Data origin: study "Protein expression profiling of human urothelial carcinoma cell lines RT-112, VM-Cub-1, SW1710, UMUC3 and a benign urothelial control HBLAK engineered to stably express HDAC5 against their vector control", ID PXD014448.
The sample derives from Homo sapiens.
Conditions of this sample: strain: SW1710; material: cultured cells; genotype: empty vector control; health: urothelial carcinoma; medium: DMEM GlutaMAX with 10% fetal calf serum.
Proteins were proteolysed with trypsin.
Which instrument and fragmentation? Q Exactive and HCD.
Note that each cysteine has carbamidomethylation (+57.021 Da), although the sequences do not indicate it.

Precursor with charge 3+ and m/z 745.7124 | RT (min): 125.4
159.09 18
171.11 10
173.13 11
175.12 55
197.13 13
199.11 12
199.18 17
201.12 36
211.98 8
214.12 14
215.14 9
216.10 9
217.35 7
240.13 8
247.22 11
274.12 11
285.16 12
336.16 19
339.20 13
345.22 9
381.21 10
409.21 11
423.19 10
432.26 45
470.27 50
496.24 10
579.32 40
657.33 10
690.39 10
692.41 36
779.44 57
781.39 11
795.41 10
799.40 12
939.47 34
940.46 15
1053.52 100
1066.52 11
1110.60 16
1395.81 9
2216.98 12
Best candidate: EPSLSWVVNAVNCSLFSAVR
Match confidence: 90%
Could also be: none found
Calculated monoisotopic mass: 2234.1154 Da; Mass error: -0.0 ppm; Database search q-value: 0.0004; Taxon: Homo sapiens; Measured neutral mass: 2234.115 Da; Order not shown by the fragments: E1-V7, V8-V11, A18-V19
Peak labels:
159.09 → W immonium
171.11 → int. AV
173.13 → int. SL-CO
175.12 → y1
199.11 → a2
201.12 → int. SL
214.12 → int. VN
274.12 → int. SW
285.16 → int. VNA
345.22 → y3
409.21 → b4-H2O
432.26 → y4
496.24 → b5-H2O
579.32 → y5
692.41 → y6
779.44 → y7
781.39 → b7-H2O
799.40 → b7
939.47 → y8
1053.52 → y9
1066.52 → b10-NH3